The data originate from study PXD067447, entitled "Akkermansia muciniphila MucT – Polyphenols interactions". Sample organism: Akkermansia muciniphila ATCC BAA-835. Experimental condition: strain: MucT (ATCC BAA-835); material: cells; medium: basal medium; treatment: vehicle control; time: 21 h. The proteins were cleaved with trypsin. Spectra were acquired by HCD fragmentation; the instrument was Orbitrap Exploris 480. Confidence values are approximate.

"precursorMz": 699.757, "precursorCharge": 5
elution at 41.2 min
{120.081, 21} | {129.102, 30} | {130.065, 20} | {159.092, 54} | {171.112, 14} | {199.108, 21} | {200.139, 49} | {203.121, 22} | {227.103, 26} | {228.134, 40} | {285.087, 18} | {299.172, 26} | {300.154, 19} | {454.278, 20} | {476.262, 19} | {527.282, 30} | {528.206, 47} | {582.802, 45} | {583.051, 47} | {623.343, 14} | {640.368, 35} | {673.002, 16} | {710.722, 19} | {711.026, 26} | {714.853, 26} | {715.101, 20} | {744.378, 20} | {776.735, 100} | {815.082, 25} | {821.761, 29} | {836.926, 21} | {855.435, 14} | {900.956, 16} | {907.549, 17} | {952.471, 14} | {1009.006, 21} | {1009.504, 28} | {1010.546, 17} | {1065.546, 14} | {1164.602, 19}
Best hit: NLALDLPEWDPTLCIQCGKCTAVCPHAVIRSK [90%]
Mods: none
Calculated monoisotopic mass: 3493.7342 Da
Bonds covered: 13 of 31
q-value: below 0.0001
Species: Akkermansia muciniphila
Measured neutral mass: 3493.749 Da
Fragment assignments: 129.102 y1-H2O, 159.092 W immonium, 171.112 internal AV, 199.108 internal PT, 200.139 a2, 227.103 internal PE, 228.134 b2, 299.172 b3, 300.154 internal ALD, 454.278 y8++, 527.282 b5, 528.206 internal PEWD, 623.343 b6-NH3, 640.368 b6, 673.002 y19+++, 744.378 y21+++, 776.735 y22+++, 815.082 y23+++, 836.926 y16++, 900.956 y17++, 907.549 y8, 952.471 y26+++, 1009.006 y19++, 1009.504 y19++ 13C, 1010.546 y9, 1065.546 y20++, 1164.602 y22++